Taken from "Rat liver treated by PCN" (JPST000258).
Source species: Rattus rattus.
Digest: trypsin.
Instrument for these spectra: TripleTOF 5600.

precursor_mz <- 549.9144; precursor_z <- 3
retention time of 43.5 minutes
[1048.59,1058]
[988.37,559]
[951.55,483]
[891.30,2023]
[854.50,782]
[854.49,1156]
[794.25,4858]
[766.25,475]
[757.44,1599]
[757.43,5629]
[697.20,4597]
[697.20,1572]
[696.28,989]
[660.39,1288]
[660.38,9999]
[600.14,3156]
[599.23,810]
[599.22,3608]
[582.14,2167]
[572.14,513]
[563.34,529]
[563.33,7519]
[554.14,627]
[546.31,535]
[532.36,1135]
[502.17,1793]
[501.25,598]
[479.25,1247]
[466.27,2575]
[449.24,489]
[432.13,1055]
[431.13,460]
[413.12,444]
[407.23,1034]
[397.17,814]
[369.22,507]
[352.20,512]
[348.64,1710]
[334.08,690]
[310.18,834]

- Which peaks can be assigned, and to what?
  {"y3+": 369.22, "y4+": 466.27, "y5+": 563.33, "y6+": 660.38, "y7+": 757.43, "y8+": 854.49, "y9+": 951.55, "y10+": 1048.59, "b5+": 600.14, "b6+": 697.20, "b7+": 794.25, "b8+": 891.30, "b9+": 988.37, "y3-NH3+": 352.20, "y4-NH3+": 449.24, "y5-NH3+": 546.31, "b3-H3PO4+": 334.08, "b4-H3PO4+": 431.13, "b5-H3PO4+": 502.17, "b5-H2O+": 582.14, "b6-H3PO4+": 599.22, "b7-H3PO4+": 696.28}

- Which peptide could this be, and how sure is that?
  {"S[Phospho]PS[Phospho]PAPPPPPPPPPR": "99%"}